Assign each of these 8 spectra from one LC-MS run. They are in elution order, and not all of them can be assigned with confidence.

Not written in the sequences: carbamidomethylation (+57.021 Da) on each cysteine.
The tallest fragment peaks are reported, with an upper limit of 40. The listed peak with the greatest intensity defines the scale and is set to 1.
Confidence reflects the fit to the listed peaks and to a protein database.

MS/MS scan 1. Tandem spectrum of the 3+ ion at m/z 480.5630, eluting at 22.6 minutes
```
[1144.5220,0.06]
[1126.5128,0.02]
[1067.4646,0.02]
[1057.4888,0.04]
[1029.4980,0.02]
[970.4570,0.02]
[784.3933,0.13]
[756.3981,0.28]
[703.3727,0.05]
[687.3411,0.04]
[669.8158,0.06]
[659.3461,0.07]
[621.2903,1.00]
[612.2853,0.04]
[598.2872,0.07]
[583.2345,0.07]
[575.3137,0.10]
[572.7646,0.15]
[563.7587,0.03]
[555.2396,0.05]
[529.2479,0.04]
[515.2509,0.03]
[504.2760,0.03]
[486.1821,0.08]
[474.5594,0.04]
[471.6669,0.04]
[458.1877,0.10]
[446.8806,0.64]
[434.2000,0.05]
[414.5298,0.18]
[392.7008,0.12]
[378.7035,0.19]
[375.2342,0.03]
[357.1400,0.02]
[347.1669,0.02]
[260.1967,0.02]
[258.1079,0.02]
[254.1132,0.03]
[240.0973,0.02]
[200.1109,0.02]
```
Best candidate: TPPSS(+27.99)GEPPKSGDR (prob. 60%); alternatively TPPS(+27.99)SGEPPKSGDR (prob. 15%)
Explained peaks for the leading candidate: 347.1669 y3, 357.1400 PSS(+27.99)G internal, 378.7035 y7^2, 414.5298 y12^3, 434.2000 y4, 446.8806 y13^3, 474.5594 parent-H2O^3, 486.1821 PSS(+27.99)GE internal, 529.2479 y10^2, 555.2396 b6, 563.7587 y11-H2O^2, 572.7646 y11^2, 583.2345 PPSS(+27.99)GE internal, 612.2853 y12-H2O^2, 621.2903 y12^2, 659.3461 y6, 669.8158 y13^2, 756.3981 y7, 1057.4888 y10, 1126.5128 y11-H2O, 1144.5220 y11

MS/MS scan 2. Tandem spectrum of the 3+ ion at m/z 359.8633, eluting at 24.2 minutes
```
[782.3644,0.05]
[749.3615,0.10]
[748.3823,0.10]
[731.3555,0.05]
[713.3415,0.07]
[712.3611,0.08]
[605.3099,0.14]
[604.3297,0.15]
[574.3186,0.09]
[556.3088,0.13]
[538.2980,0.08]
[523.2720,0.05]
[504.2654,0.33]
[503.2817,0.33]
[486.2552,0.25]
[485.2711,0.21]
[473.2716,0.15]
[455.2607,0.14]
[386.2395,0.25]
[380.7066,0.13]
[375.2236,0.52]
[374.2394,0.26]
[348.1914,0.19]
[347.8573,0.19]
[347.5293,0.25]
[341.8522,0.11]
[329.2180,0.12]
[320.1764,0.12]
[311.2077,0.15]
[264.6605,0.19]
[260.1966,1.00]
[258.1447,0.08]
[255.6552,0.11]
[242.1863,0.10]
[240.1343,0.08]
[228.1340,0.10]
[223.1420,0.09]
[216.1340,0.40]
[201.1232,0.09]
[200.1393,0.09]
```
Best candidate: SKIGSTEN(+0.98)LK (prob. 95%)
Theoretical neutral mass: 1076.5714 Da | Bond coverage: 7 of 9 | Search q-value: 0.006
Explained peaks: 216.1340 b2, 228.1340 b5-H2O^2, 240.1343 IGS-H2O internal, 242.1863 y2-H2O, 258.1447 IGS internal, 260.1966 y2, 311.2077 b3-H2O, 329.2180 b3, 375.2236 y3, 386.2395 b4, 455.2607 b5-H2O, 473.2716 b5, 486.2552 y4-H2O, 504.2654 y4, 556.3088 b6-H2O, 574.3186 b6, 605.3099 y5, 731.3555 y7-H2O, 749.3615 y7

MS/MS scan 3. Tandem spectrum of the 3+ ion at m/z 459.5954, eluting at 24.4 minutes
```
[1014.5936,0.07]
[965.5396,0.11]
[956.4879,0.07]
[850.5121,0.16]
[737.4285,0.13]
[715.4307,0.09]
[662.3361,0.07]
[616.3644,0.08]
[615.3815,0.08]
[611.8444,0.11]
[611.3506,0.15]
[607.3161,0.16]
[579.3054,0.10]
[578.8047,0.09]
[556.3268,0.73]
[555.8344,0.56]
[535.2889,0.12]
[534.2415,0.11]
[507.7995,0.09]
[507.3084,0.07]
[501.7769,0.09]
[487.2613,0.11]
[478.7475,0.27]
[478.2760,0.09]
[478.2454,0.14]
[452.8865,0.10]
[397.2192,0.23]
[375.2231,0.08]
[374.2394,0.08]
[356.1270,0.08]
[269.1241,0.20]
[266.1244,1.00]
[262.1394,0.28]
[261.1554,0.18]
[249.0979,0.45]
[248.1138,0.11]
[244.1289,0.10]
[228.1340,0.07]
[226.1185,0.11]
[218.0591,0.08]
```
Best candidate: HQPGGGKVQIIN(+0.98)K (prob. 85%); alternatively HQPGGGKVQ(+0.98)IINK (prob. 5%)
Theoretical neutral mass: 1375.7572 Da | Bond coverage: 7 of 12 | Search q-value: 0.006
Explained peaks for the leading candidate: 226.1185 QP internal, 228.1340 VQ internal, 244.1289 y2-H2O, 248.1138 b2-H2O, 249.0979 b2-NH3, 262.1394 y2, 266.1244 b2, 269.1241 PGGG internal, 375.2231 y3, 397.2192 PGGGK internal, 501.7769 b10^2, 507.7995 y10^2, 534.2415 b6, 556.3268 y11^2, 607.3161 b12-NH3^2, 611.8444 y12-NH3^2, 616.3644 y5, 662.3361 b7, 715.4307 y6, 1014.5936 y10

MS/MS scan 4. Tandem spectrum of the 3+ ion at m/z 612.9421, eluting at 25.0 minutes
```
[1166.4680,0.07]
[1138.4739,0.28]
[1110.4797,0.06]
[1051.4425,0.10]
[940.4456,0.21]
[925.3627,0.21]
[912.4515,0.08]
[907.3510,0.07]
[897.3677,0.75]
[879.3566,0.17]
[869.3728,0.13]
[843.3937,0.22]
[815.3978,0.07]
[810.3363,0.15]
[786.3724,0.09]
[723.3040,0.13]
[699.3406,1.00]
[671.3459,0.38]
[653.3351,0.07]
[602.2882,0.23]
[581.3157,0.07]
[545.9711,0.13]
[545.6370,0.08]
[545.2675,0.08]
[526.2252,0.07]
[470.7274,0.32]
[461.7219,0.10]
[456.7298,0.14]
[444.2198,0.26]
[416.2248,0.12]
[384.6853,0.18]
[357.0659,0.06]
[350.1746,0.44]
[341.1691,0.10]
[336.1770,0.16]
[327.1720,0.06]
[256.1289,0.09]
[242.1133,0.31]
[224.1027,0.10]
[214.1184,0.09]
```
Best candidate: SGDRSGYSSPGSPGTPGS(+27.99)R (prob. 55%); alternatively SGDRSGYSSPGSPGT(+27.99)PGSR (prob. 30%)
Explained peaks for the leading candidate: 224.1027 SPG-H2O internal, 242.1133 SPG internal, 256.1289 PGT internal, 341.1691 y7-H2O^2, 350.1746 y7^2, 384.6853 y8-H2O^2, 444.2198 y4, 461.7219 y10-H2O^2, 470.7274 y10^2, 526.2252 b11^2, 545.2675 y5, 602.2882 y6, 699.3406 y7, 723.3040 b7, 786.3724 y8, 810.3363 b8, 843.3937 y9, 869.3728 a9, 879.3566 b9-H2O, 897.3677 b9, 940.4456 y10, 1051.4425 b11, 1110.4797 a12, 1138.4739 b12

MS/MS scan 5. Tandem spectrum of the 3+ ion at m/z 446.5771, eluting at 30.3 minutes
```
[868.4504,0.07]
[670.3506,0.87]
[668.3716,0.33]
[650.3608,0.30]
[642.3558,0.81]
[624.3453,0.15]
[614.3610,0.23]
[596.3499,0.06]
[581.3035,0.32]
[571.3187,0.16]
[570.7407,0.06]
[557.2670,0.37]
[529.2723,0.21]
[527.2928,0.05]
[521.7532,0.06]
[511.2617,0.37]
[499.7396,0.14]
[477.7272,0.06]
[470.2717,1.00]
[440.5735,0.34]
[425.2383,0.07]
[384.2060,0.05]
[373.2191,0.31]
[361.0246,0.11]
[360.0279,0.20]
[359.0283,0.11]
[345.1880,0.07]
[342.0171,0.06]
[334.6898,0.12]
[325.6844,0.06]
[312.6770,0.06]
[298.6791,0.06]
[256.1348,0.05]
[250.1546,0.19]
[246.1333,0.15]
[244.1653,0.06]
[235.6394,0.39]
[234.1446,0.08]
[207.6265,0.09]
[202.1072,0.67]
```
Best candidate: SRTPS(+27.99)LPTPPTR (prob. 65%)
Explained peaks: 235.6394 y4^2, 325.6844 y6-H2O^2, 334.6898 y6^2, 345.1880 b3, 373.2191 y3, 384.2060 b7^2, 440.5735 parent-H2O^3, 470.2717 y4, 529.2723 a5, 557.2670 b5, 571.3187 y5, 642.3558 a6, 650.3608 y6-H2O, 668.3716 y6, 670.3506 b6, 868.4504 b8

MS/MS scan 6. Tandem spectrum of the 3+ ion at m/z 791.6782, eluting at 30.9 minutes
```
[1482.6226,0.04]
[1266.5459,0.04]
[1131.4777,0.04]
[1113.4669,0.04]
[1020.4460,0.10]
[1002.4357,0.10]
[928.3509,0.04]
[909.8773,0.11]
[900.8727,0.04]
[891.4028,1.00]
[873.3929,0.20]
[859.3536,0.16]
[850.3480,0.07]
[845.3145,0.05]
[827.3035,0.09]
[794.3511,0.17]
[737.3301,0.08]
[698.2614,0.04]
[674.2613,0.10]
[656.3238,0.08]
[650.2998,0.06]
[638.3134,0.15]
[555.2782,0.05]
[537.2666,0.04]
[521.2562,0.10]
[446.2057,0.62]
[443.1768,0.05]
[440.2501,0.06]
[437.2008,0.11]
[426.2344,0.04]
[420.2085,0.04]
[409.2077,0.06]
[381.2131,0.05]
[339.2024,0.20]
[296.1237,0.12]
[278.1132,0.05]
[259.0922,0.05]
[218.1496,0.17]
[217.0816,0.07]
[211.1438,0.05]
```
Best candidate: ESPLQTPTEDGSE(-18.01)EPGSETSDAK (prob. 55%); alternatively ESPLQTPTE(-18.01)DGSEEPGSETSDAK (prob. 10%); alternatively ESPLQTPTEDGS(-18.01)EEPGSETSDAK (prob. 10%); alternatively ESPLQTPTEDGSEE(-18.01)PGSETSDAK (prob. 5%)
Explained peaks for the leading candidate: 211.1438 PL internal, 217.0816 b2, 218.1496 y2, 296.1237 b3-H2O, 339.2024 PLQ internal, 409.2077 b4-H2O, 420.2085 y4, 426.2344 SPLQ internal, 437.2008 y9-H2O^2, 440.2501 PLQT internal, 443.1768 PTED internal, 446.2057 y9^2, 521.2562 y5, 537.2666 b5-H2O, 555.2782 b5, 638.3134 b6-H2O, 650.2998 y6, 656.3238 b6, 737.3301 y7, 794.3511 y8, 850.3480 y17-H2O^2, 859.3536 y17^2, 873.3929 y9-H2O, 891.4028 y9, 900.8727 y18-H2O^2, 909.8773 y18^2, 1002.4357 y10-H2O, 1020.4460 y10, 1113.4669 y11-H2O, 1131.4777 y11, 1482.6226 b14

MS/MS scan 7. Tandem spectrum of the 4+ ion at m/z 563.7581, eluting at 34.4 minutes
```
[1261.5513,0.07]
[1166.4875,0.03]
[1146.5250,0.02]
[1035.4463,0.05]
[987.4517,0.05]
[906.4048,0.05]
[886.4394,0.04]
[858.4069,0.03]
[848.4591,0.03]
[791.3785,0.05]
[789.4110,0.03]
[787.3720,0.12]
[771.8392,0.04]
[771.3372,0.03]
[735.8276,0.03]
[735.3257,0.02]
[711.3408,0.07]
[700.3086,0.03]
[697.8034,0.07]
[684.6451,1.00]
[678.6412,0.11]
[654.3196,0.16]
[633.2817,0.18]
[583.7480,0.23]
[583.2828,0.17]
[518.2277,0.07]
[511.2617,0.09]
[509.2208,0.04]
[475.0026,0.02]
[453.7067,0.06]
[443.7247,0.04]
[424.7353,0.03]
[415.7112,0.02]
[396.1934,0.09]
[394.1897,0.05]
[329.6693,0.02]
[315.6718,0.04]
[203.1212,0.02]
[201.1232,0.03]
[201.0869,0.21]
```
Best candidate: AEPRQEFEVMEDH(+15.99)AGTYGLG (prob. 80%)
Explained peaks: 201.0869 b2, 396.1934 y8^2, 453.7067 y9^2, 509.2208 y10-H2O^2, 518.2277 y10^2, 583.7480 y11^2, 633.2817 y12^2, 684.6451 y18^3, 697.8034 y13^2, 711.3408 b6, 771.3372 y14^2, 771.8392 y14^2 M+1, 791.3785 y8, 858.4069 b7, 906.4048 y9, 987.4517 b8, 1035.4463 y10, 1166.4875 y11

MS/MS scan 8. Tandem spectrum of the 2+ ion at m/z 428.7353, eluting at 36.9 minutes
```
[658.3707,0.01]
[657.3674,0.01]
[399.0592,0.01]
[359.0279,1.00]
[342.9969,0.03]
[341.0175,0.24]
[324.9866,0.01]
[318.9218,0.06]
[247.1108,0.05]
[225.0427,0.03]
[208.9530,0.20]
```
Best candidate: LQTAPVPM (prob. 60%)
Explained peaks: 247.1108 y2

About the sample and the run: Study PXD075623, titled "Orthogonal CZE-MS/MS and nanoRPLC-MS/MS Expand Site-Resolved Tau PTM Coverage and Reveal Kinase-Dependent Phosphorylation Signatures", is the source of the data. Organism of origin: Homo sapiens. Protease used: trypsin. Precursors were fragmented using HCD; instrument: Orbitrap Exploris 480.